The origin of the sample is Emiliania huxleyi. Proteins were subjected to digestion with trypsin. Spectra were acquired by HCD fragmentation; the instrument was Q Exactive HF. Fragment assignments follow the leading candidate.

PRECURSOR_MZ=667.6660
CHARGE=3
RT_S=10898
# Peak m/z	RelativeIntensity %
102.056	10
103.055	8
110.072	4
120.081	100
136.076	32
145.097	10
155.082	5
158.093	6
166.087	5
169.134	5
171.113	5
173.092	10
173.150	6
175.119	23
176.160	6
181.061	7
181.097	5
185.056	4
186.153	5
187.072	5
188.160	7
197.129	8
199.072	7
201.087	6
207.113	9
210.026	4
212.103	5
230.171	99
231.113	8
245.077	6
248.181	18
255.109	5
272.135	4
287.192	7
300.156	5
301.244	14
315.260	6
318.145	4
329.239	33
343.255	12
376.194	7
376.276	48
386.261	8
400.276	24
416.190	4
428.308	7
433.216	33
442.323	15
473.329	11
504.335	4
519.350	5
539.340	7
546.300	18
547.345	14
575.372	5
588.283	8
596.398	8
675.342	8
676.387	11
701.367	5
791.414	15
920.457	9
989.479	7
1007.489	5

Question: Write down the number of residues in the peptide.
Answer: Length: 16 residues.

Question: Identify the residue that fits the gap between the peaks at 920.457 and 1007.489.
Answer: The spacing comes out at 87.032. That corresponds to serine (S), residue mass 87.032.

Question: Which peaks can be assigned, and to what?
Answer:
y1 +R	175.119
y3 +SN	376.194
y4 +G	433.216
y5 +L	546.300
y6 +E	675.342
b1 +[TMT6plex]-L	343.255
b2 +G	400.276
b3 +F	547.345
b4 +E	676.387
b5 +D	791.414
b6 +E	920.457
b7 +S	1007.489
y1-NH3	158.093
y2-NH3	272.135
y4-NH3	416.190
b7-H2O	989.479
a1	315.260
a3	519.350
internal ELG	300.156
imm(E)	102.056
imm(F)	120.081
tag ion	230.171

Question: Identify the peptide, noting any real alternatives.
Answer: {"[TMT6plex]-LGFEDESFTAELGSNR": 0.99}

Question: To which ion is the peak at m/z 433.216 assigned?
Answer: m/z 433.216 is identified as y4, representing the last 4 residues (GSNR), charge 1+.

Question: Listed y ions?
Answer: y1, y3, y4, y5 and y6.